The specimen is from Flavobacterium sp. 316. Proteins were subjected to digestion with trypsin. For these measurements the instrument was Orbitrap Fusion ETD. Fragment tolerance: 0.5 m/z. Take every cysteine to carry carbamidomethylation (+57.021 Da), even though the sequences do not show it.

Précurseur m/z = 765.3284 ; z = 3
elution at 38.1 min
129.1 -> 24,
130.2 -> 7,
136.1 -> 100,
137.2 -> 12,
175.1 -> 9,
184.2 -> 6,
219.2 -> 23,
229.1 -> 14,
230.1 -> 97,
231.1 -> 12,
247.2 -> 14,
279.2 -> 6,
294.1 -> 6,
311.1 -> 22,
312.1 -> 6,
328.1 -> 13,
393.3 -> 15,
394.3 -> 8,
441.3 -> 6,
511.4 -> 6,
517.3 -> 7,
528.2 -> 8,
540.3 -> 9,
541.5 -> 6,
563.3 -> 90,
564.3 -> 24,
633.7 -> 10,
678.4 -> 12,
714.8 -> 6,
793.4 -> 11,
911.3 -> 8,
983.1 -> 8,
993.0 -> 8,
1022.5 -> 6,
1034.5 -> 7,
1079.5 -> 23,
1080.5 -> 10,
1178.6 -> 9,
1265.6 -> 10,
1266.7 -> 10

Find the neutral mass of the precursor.
The m/z less the proton mass (1.00728), all multiplied by 3, is 2292.963 Da.

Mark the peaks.
mz,ion
175.1,y1 +R
563.3,y5
678.4,y6 +D
793.4,y7 +D
1022.5,y9 +TK
1079.5,y10 +G
540.3,y10²⁺
1178.6,y11 +V
1265.6,y12 +S
633.7,y12²⁺
714.8,y13²⁺ +Y
911.3,y16²⁺ +DNY
311.1,b2 +YM(+15.99)
294.1,b2-NH3
136.1,immonium Y
564.3,y5+i
1080.5,y10+i
1266.7,y12+i

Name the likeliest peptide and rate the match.
YM(+15.99)YDNYYSVGTKDDPYAGR
Reliability: 99%

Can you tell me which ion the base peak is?
At m/z 136.1 the ion is immonium Y, which denotes the immonium ion of tyrosine.